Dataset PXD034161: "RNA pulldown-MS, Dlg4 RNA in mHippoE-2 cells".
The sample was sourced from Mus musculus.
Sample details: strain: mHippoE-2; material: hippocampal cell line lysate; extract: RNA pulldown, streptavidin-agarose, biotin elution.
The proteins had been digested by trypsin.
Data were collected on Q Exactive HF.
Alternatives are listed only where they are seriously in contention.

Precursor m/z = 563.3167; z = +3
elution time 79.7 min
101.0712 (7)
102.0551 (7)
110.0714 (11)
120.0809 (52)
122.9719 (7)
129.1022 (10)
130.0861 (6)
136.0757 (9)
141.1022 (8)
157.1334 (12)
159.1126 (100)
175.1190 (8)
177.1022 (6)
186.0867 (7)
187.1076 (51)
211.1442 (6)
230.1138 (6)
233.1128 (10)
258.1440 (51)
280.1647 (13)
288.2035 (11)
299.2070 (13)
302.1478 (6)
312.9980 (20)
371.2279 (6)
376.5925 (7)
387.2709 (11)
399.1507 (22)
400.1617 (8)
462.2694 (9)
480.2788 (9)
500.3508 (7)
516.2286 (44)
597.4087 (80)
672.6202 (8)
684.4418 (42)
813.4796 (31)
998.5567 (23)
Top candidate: SVAIFTAGQESPIVLR
Probability correct: 99%
Elemental formula: C76H126N20O23
Theoretical neutral mass: 1686.9305 Da
Explained intensity: 71%
Bonds covered: 11 of 15
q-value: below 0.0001
Source protein: E3 ubiquitin-protein ligase UBR5 (Ubr5, Q80TP3)
Organism: Mus musculus
Assignments: {"y1+": 175.1190, "y2+": 288.2035, "y3+": 387.2709, "y4+": 500.3508, "y5+": 597.4087, "y5++": 299.2070, "y6+": 684.4418, "y7+": 813.4796, "y9+": 998.5567, "b2+": 187.1076, "b3+": 258.1440, "b4+": 371.2279, "y8-H2O++": 462.2694, "a2+": 159.1126, "internal GQ": 186.0867, "internal PI": 211.1442, "internal TAG": 230.1138, "imm. Q": 101.0712, "imm. E": 102.0551, "imm. F": 120.0809}